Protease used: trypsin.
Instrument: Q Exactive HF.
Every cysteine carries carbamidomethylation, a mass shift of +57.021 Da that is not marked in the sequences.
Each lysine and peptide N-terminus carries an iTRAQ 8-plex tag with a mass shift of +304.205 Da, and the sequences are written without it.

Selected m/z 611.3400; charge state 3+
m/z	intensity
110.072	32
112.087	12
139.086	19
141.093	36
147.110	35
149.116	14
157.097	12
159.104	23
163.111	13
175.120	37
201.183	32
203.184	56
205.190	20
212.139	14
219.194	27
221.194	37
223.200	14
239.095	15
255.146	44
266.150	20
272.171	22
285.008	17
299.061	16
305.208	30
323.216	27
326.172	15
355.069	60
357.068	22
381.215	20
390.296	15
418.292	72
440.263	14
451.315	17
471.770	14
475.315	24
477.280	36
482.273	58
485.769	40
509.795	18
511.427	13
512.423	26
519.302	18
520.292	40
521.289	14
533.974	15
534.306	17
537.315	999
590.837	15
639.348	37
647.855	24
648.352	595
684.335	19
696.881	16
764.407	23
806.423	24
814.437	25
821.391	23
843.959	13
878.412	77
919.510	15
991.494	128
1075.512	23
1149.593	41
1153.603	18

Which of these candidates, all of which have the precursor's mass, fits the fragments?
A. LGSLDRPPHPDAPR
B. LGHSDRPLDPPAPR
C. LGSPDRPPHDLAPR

The answer is B.

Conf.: 99%
Assignments:
110.072 → H immonium
112.087 → R-NH3 immonium
175.120 → y1
255.146 → y2-NH3
266.150 → internal PPA
272.171 → y2
326.172 → internal PLD
390.296 → a1
418.292 → b1
440.263 → y4
475.315 → b2
482.273 → internal DRPL
485.769 → b6^2
509.795 → y9^2
520.292 → y5-NH3
534.306 → b7^2
537.315 → y5
590.837 → b8^2
639.348 → b9-H2O^2
648.352 → b9^2
696.881 → b10^2
814.437 → b5